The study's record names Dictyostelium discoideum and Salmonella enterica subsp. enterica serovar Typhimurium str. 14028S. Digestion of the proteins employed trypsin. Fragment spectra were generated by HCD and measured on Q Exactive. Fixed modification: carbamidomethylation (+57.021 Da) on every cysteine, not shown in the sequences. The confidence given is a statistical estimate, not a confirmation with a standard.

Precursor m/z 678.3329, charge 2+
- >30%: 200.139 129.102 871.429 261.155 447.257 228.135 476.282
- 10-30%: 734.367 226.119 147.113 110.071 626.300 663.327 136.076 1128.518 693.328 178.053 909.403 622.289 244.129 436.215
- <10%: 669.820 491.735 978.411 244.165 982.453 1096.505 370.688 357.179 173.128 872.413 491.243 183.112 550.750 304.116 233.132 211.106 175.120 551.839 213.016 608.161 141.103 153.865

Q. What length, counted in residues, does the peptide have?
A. It contains 12 residues.

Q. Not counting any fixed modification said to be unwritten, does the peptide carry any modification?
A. Nope.

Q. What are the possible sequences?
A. NIEQHATDSVNK
Assignment confidence: 99%

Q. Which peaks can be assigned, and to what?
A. a2 (200.14); y1-18 (129.10); y8 (871.43); y2 (261.16); y4 (447.26); b2 (228.14); y7 (734.37); y1 (147.11); immonium H (110.07); y6 (663.33); y10 (1128.52); b6 (693.33); b8 (909.40); b5 (622.29); y2-17 (244.13); y8^2+ (436.22); precursor-17^2+ (669.82); y9-17^2+ (491.74); b9-18 (978.41); y9-17 (982.45); b3 (357.18); y9-18^2+ (491.24); b2-17 (211.11)

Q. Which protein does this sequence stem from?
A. Ras-related protein Rab-8A (rab8A, P20790, Dictyostelium discoideum), residues 112 to 123.

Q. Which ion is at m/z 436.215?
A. The ion y8^2+ accounts for m/z 436.215: the last 8 residues (HATDSVNK), charge 2+.